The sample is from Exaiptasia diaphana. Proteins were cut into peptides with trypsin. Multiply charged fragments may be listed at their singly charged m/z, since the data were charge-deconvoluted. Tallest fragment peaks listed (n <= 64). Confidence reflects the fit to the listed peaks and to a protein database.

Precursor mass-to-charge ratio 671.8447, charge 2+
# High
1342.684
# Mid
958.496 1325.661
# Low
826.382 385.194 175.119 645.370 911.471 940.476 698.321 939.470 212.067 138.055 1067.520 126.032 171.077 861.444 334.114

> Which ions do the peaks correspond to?
175.119 y(1); 212.067 b(2)-NH3; 385.194 b(3); 645.370 y(6); 698.321 b(6); 826.382 b(8); 861.444 y(8); 911.471 a(9); 939.470 b(9); 940.476 y(9)-H2O; 958.496 y(9); 1067.520 b(10); 1342.684 precursor

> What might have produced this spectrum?
NNRPSEGALQTR [secure]

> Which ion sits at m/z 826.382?
That's b(8) at m/z 826.382, in other words the first 8 residues (NNRPSEGA), charge 1+.